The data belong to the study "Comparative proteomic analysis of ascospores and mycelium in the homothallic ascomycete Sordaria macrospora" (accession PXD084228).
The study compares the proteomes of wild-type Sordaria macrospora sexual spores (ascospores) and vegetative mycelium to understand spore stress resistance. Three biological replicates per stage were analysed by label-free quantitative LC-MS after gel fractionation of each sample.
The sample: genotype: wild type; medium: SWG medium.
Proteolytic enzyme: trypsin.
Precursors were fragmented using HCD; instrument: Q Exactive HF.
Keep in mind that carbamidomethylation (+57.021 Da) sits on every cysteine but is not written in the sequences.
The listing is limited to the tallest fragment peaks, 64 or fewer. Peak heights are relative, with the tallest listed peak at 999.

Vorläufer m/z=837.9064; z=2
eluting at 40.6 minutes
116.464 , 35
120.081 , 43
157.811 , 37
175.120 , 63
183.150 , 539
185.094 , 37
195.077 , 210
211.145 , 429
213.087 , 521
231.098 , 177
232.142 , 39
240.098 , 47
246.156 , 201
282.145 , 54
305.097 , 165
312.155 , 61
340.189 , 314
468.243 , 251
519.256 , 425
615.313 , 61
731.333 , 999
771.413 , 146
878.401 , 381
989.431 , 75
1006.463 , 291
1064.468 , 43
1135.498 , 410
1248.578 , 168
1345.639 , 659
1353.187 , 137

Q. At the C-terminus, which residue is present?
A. Arginine, i.e. R.

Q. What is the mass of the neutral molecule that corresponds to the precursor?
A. With 1.00728 as the proton mass, (m/z − 1.00728) × 2 = 1673.798 Da.

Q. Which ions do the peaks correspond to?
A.
120.081,imm F
175.120,y1
183.150,int. PL-CO
211.145,int. PL
213.087,b2-H2O
231.098,b2
246.156,y2
312.155,b3-H2O
340.189,int. PLE
468.243,int. PLEQ
519.256,y5
615.313,int. PLEQF
731.333,y7
878.401,y8
989.431,y9-NH3
1006.463,y9
1135.498,y10
1248.578,y11
1345.639,y12

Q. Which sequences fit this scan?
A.
- ETVPLEQFPDGSEAR [very strong, 99%]

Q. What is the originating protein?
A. Aromatic-L-amino-acid decarboxylase (SMACR_00940, A0A8S8ZWU6), residues 166 to 180.

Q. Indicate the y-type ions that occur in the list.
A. y1, y2, y5, y7, y8, y9, y10, y11 and y12.